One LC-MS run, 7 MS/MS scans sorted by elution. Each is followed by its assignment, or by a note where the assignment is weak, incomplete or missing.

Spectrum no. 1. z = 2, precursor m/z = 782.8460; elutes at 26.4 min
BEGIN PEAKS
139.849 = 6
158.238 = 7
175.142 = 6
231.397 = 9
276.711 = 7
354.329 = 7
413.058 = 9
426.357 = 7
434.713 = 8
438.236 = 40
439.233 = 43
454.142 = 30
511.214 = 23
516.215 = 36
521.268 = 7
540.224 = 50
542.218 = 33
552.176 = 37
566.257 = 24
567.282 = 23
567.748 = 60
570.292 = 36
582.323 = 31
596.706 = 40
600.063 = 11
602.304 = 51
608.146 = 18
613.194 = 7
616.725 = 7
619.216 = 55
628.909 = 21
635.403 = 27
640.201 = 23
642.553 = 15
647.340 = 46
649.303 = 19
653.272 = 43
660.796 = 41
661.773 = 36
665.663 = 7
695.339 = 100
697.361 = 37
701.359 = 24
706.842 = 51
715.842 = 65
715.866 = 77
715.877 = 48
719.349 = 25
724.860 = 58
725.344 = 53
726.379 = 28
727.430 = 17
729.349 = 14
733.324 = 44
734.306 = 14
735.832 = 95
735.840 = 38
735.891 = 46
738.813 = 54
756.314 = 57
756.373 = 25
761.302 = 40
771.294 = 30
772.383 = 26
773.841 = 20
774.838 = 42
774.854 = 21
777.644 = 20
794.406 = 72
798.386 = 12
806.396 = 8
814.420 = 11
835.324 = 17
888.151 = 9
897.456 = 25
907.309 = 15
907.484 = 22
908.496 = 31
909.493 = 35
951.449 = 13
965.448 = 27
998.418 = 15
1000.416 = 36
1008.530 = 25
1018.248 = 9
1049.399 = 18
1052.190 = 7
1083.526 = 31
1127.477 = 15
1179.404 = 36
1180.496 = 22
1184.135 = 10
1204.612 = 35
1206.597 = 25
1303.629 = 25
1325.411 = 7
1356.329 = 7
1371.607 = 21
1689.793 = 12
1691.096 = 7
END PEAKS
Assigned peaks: {"y4": 438.236, "y5": 567.282, "b7-H2O": 640.201, "y6": 695.339, "y14-NH3++": 738.813, "b8": 771.294, "b9-H3PO4": 772.383, "prec-H2O++": 773.841, "y7": 794.406, "y8": 907.484, "b10": 998.418, "y9": 1008.530, "b11": 1127.477, "b12-H2O": 1180.496}
Best candidate: ASSS(ph)SGTIVQEAYGK
Confidence: tentative
Lower-ranked matches: ASSSS(ph)GTIVQEAYGK - speculative; AS(ph)SSSGTIVQEAYGK - speculative; ASS(ph)SSGTIVQEAYGK - speculative
Positional isomers that this scan does not fully resolve.

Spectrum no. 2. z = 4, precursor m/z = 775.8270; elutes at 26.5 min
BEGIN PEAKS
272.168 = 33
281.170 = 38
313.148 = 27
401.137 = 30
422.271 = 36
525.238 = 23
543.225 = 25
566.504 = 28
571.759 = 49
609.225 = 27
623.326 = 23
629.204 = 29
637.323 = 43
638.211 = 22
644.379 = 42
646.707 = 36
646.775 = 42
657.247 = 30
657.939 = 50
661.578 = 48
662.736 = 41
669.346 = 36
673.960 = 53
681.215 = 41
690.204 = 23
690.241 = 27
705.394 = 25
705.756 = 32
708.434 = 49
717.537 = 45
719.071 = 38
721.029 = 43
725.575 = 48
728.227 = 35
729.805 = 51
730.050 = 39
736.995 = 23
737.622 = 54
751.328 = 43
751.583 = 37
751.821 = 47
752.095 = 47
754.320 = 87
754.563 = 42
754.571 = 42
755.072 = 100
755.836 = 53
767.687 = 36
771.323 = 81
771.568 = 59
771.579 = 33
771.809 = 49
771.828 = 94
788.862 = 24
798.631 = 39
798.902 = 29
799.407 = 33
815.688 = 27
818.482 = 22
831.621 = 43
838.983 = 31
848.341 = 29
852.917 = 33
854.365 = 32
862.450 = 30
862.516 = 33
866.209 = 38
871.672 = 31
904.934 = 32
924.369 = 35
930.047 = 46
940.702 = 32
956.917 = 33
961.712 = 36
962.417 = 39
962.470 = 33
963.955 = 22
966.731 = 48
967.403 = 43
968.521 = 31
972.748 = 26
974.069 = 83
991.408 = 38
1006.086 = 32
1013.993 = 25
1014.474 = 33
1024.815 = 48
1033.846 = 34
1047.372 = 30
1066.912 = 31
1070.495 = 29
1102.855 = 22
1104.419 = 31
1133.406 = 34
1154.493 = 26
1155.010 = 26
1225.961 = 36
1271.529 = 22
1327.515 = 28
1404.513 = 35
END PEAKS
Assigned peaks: {"b3": 313.148, "b11++": 646.707, "b6": 657.247, "b12-H2O++": 681.215, "b13-H3PO4++": 705.756, "y6": 708.434, "y24++++": 729.805, "y24++++ isotope": 730.050, "prec-H3PO4++++": 751.328, "prec-H3PO4++++ isotope": 751.583, "prec-H2O++++": 771.323, "prec-NH3++++": 771.568, "prec-H2O++++ isotope": 771.579, "prec-H2O++++ 2nd isotope": 771.828, "y7-H2O": 818.482, "y14-NH3++": 852.917, "y15++": 904.934, "y23+++": 930.047, "y16++": 962.470, "y24+++": 972.748, "y18++": 1070.495, "y21-NH3++": 1271.529}
Best candidate: SPQNDDHS(ph)DTDSEENRDNQQFLTTVK
Confidence: tentative
Lower-ranked matches: S(ph)PQNDDHSDTDSEENRDNQQFLTTVK - speculative
Positional isomers that this scan does not fully resolve.

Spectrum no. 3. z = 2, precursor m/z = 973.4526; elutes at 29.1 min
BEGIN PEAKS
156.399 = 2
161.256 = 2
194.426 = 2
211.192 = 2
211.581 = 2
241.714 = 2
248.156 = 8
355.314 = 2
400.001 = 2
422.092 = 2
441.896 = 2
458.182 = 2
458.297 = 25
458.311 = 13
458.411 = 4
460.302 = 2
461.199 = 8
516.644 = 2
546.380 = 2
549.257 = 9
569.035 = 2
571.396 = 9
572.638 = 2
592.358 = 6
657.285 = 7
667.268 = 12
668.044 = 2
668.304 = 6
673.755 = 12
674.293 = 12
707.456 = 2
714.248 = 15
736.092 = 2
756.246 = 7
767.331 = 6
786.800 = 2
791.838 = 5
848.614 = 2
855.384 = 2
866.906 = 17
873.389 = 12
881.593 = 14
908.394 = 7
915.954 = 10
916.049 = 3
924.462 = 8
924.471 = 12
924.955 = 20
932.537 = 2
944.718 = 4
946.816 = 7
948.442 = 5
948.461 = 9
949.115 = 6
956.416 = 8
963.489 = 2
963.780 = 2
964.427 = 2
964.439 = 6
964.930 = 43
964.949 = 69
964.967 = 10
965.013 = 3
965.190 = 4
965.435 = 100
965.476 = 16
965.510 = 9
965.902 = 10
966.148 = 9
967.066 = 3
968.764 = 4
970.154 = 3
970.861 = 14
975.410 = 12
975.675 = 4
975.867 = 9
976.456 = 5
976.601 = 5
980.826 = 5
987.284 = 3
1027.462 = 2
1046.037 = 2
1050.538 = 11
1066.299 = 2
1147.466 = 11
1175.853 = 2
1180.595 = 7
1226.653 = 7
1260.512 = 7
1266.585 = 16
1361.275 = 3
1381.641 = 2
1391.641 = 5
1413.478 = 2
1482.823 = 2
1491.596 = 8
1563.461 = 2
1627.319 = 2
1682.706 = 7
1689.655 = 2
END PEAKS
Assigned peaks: {"y2": 248.156, "y4": 458.297, "b7": 767.331, "prec-H3PO4++": 924.462, "y8": 963.489, "prec-H2O++": 964.439, "prec-NH3++": 964.930, "y9": 1050.538, "y11": 1266.585, "y12": 1381.641}
Best candidate: QEGHLDSESPT(ph)NIPLTK
Confidence: tentative
Lower-ranked matches: QEGHLDSES(ph)PTNIPLTK - tentative
Positional isomers that this scan does not fully resolve.

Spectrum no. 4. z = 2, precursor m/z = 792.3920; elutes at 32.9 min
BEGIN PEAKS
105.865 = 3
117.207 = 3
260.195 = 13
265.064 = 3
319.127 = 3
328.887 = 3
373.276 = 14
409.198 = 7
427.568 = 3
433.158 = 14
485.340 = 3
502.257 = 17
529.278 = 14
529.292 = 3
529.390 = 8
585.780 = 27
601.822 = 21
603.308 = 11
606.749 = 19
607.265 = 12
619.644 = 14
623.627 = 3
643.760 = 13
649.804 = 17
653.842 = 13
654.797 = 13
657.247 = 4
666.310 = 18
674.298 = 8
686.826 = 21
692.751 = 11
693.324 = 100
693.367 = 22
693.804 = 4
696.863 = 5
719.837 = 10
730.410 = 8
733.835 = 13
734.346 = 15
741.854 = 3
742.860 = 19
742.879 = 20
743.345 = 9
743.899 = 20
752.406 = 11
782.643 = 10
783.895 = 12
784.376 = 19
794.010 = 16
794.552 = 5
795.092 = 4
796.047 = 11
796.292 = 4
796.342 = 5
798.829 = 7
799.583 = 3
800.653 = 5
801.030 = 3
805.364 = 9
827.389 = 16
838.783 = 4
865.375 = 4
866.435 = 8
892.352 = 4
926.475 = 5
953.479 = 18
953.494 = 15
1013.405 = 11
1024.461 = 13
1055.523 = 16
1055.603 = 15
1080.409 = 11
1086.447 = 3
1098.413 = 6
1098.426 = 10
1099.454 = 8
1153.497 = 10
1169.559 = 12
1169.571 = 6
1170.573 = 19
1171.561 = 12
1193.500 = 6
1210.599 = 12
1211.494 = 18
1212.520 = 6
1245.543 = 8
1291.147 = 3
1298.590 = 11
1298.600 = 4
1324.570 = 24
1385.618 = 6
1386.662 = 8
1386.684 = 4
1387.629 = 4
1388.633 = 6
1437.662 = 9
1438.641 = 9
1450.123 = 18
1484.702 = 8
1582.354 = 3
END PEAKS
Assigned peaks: {"y2": 260.195, "y3": 373.276, "SEDT internal": 433.158, "HY(ph)IL internal": 607.265, "y10++": 649.804, "y11++": 693.324, "y12-NH3++": 734.346, "y12++": 742.860, "y7": 953.479, "b9-H2O": 1080.409, "b9": 1098.413, "y9": 1169.559, "b10-H2O": 1193.500, "b10": 1211.494, "y10": 1298.600, "b11": 1324.570, "y11": 1385.618, "b12": 1437.662, "y12": 1484.702}
Best candidate: VVSEDTSHY(ph)ILIK
Confidence: firm

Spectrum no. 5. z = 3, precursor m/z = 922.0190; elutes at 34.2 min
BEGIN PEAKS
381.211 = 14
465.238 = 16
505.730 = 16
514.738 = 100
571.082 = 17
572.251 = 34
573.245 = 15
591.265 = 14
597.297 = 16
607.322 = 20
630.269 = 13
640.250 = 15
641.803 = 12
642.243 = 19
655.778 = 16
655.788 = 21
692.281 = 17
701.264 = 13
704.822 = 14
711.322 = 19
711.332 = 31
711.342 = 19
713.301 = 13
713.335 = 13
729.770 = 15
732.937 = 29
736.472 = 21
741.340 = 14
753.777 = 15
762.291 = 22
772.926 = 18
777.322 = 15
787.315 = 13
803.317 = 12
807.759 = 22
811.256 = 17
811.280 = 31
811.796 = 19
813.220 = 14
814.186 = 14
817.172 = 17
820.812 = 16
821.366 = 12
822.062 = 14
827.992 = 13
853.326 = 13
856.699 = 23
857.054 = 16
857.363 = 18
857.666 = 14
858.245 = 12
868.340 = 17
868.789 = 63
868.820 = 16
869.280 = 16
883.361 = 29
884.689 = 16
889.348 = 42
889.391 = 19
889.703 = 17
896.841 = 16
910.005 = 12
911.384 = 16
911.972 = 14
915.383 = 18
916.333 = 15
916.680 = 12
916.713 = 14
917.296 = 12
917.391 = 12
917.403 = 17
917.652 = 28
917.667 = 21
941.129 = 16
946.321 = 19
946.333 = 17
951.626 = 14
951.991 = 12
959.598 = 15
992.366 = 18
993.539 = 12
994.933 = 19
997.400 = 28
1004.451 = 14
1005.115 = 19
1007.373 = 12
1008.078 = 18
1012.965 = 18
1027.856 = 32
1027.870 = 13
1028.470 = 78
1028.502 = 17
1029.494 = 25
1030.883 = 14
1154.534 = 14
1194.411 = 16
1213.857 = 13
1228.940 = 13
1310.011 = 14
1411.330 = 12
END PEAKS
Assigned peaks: {"y3": 381.211, "y9-H2O++": 505.730, "y9++": 514.738, "y10++": 572.251, "b5": 607.322, "b11-H3PO4++": 640.250, "y6": 711.332, "b13-H3PO4++": 762.291, "b13++": 811.280, "y7-NH3": 857.363, "b15-H3PO4++": 868.340, "b14++": 868.789, "prec-H3PO4+++": 889.348, "b16-H3PO4++": 896.841, "prec-NH3+++": 916.333, "y9": 1028.470}
Best candidate: NLEHLS(ph)S(ph)FSSDEDDPGYSQDAYK
Confidence: speculative
Lower-ranked matches: NLEHLS(ph)SFSS(ph)DEDDPGYSQDAYK - speculative; NLEHLS(ph)SFS(ph)SDEDDPGYSQDAYK - speculative; NLEHLSS(ph)FSS(ph)DEDDPGYSQDAYK - speculative
Positional isomers that this scan does not fully resolve.

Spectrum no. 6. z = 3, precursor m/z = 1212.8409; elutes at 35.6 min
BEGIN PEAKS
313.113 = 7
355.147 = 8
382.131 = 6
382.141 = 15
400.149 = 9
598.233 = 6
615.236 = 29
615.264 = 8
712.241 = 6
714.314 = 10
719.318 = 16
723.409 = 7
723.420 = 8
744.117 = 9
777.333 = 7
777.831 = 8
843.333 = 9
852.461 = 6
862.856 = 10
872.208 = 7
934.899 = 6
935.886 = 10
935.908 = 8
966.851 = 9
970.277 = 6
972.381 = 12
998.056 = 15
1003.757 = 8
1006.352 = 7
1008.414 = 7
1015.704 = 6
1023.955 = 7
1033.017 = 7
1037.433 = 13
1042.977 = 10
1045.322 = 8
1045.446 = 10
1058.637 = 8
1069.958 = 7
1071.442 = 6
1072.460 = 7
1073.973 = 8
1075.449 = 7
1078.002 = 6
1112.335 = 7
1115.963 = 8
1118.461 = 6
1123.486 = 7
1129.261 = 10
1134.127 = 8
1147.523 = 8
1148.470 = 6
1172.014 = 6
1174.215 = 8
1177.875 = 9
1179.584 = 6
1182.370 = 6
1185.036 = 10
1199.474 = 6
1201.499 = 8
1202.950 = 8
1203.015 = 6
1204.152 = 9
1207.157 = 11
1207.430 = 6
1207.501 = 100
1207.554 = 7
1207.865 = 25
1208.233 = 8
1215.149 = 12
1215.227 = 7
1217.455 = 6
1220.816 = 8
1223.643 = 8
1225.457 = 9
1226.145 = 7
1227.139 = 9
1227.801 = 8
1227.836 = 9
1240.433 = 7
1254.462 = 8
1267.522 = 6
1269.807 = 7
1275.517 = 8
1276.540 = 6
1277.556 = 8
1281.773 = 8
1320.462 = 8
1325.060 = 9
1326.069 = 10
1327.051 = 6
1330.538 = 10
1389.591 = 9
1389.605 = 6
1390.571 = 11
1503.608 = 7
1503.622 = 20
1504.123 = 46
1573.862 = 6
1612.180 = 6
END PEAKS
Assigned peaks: {"b4": 313.113, "b5-H2O": 382.131, "b5": 400.149, "b7": 615.236, "y13++": 719.318, "y7": 723.420, "y8": 852.461, "y16++": 862.856, "y18++": 934.899, "y19++": 1008.414, "y21++": 1118.461, "prec-NH3+++": 1207.157, "y24++": 1275.517, "y25++": 1325.060, "y26++": 1389.591}
Best candidate: (pyro)-QGSGSSQPM(ox)EVQEGYGFGSGDDPY(ph)SSAEPHVSGVK
Confidence: good

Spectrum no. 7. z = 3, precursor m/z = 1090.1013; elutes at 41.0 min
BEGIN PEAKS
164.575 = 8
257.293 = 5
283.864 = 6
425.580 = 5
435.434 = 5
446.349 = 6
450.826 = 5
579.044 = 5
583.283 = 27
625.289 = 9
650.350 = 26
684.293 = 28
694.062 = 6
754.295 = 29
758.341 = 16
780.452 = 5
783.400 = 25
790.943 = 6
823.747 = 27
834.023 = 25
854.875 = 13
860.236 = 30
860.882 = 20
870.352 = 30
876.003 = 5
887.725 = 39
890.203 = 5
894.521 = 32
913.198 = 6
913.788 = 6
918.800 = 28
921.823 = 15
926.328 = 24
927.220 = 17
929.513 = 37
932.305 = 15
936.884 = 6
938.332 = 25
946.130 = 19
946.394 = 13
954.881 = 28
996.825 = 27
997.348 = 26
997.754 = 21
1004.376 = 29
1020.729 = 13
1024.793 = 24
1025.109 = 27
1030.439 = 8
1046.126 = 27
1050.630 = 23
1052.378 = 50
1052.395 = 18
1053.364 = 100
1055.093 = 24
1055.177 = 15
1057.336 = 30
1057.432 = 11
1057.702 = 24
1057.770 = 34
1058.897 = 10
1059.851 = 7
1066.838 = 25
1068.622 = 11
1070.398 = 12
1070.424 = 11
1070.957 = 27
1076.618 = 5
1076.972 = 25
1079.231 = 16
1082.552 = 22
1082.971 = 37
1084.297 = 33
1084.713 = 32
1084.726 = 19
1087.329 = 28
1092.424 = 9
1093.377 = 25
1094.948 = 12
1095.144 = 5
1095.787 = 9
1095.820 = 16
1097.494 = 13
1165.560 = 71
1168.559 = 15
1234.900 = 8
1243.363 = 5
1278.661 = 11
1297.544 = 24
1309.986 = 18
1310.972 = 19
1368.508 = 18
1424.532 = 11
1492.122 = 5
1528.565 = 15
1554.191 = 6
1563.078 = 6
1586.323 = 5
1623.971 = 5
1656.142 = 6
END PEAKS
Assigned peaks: {"y10++": 583.283, "y5": 650.350, "y16++": 946.394, "b18++": 1052.378, "prec-H3PO4+++": 1057.432, "prec-H3PO4+++ isotope": 1057.770, "y10": 1165.560, "y11": 1278.661, "b23++": 1309.986, "y26++": 1528.565}
Best candidate: VLS(ph)GNC(cam)NHQEGTSS(ph)DDELPSAEMIDFQK
Confidence: speculative
Lower-ranked matches: VLS(ph)GNC(cam)NHQEGTS(ph)SDDELPSAEMIDFQK - speculative; VLSGNC(cam)NHQEGTS(ph)S(ph)DDELPSAEMIDFQK - speculative; VLS(ph)GNC(cam)NHQEGT(ph)SSDDELPSAEMIDFQK - speculative
Positional isomers that this scan does not fully resolve.

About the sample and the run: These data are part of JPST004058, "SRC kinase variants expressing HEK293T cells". This sample is of Homo sapiens origin. Recorded for this sample: strain: HEK293T; material: cell lysate; extract: TiO2 phosphopeptide enrichment. Proteins were proteolysed with trypsin.